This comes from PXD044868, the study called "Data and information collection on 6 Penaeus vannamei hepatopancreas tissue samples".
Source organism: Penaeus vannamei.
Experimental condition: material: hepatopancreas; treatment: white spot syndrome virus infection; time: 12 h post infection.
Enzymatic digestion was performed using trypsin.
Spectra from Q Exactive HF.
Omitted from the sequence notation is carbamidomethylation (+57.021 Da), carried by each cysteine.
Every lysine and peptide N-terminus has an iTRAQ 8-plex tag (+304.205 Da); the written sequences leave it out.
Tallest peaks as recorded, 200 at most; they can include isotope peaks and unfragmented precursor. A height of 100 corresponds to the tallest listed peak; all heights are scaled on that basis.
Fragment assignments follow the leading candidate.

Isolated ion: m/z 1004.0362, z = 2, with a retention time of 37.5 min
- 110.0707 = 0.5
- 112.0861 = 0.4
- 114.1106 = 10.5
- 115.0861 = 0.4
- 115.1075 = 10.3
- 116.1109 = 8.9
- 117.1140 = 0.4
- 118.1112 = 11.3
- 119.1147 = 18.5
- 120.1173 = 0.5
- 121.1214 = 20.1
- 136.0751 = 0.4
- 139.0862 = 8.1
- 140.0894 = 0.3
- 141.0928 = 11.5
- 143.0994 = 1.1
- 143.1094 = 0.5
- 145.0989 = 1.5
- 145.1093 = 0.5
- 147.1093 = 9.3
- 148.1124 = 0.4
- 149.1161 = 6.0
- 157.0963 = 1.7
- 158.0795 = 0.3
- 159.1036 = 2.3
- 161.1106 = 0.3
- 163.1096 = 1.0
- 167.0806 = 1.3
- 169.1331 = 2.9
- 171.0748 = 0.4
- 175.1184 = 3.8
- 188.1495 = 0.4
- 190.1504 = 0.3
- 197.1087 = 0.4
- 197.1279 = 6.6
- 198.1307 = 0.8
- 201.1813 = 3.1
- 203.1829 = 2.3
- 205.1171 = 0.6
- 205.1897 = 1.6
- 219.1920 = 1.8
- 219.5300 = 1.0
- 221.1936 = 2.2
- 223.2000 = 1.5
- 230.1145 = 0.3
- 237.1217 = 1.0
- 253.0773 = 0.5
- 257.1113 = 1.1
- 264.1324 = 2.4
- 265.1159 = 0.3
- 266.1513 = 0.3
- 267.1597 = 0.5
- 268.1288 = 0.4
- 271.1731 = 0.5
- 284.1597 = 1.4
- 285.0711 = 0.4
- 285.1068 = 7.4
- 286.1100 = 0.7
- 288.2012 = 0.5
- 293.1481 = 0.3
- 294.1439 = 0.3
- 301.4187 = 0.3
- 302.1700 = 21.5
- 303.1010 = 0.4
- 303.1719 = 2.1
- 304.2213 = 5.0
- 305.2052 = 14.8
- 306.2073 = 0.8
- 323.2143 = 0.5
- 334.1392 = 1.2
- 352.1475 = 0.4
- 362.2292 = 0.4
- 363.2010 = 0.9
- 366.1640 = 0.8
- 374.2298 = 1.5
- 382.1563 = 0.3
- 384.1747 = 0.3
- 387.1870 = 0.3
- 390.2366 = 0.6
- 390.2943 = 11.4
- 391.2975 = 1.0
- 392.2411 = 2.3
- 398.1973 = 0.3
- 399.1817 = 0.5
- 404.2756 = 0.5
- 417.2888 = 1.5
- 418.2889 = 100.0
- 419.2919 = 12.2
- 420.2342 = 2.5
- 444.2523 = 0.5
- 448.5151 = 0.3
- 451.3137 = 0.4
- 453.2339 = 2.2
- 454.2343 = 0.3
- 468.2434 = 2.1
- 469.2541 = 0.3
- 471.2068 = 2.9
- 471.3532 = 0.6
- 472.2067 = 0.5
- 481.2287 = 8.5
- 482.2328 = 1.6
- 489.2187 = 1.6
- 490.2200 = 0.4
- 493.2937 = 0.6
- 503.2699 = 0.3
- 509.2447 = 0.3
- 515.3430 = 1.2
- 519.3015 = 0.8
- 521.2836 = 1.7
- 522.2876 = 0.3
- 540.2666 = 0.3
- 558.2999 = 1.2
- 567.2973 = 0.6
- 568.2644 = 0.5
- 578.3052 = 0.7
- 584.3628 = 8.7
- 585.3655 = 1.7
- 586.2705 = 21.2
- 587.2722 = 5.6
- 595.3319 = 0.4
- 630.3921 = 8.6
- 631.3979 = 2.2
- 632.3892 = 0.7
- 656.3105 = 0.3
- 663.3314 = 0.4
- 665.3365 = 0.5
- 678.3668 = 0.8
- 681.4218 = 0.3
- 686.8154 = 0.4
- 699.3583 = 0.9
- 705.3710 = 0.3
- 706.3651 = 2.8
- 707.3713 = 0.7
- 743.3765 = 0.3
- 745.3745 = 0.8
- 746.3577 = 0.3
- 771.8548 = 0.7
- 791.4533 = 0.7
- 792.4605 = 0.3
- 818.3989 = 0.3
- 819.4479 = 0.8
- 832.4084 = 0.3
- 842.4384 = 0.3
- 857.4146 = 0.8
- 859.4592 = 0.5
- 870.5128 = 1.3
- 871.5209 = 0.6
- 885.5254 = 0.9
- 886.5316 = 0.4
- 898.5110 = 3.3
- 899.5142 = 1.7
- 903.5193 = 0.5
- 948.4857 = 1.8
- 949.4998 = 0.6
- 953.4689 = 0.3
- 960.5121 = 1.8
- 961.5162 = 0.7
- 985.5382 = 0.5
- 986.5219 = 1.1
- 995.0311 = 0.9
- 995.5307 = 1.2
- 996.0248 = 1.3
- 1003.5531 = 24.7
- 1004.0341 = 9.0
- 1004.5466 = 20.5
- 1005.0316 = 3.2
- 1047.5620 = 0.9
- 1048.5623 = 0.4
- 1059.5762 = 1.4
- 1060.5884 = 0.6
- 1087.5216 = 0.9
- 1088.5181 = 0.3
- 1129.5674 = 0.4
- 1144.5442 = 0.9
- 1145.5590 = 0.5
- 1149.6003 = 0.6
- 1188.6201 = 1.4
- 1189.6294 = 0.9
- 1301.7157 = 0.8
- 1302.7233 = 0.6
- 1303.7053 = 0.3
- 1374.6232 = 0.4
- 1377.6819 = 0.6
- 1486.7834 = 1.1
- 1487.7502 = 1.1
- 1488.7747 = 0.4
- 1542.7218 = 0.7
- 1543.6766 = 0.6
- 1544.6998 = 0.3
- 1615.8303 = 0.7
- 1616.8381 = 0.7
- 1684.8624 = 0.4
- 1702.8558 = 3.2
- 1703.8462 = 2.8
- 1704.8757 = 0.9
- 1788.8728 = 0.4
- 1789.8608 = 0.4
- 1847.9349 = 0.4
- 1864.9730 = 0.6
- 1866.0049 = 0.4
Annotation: y1 (175.1184); y2 (288.2012); y6 (630.3921); y8 (859.4592); y9 (960.5121); y10 (1059.5762); y11 (1188.6201); y14 (1486.7834); y15 (1615.8303); b1 (392.2411); b2 (521.2836); b3 (578.3052); b4 (706.3651); b5 (819.4479); b6 (948.4857); b7 (1047.5620); b10 (1377.6819); y2-NH3 (271.1731); y8-NH3 (842.4384); b2-H2O (503.2699); a2 (493.2937); a4 (678.3668); a5 (791.4533); precursor-H2O^2 (995.0311); precursor^2 (1004.0341); imm R-NH3 (112.0861); reporter (114.1106); reporter (115.1075); reporter (116.1109); reporter (117.1140); reporter (118.1112); reporter (119.1147); reporter (120.1173); reporter (121.1214); b2+i (522.2876); y6+i (631.3979); b4+i (707.3713); a5+i (792.4605); y9+i (961.5162); precursor-H2O^2+i (995.5307); precursor-H2O^2+2i (996.0248); b7+i (1048.5623); y10+i (1060.5884); y11+i (1189.6294); y15+i (1616.8381)
Hits:
- SEGQIEVTNDGATILR (90%)
Modifications: only the fixed ones
Elemental formula: C77[13C]7H143N24[15N]O31
Monoisotopic mass: 2006.0587 Da
Bond coverage: 11 of 15
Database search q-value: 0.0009
Order taken from the database: N9-D10, G11-I14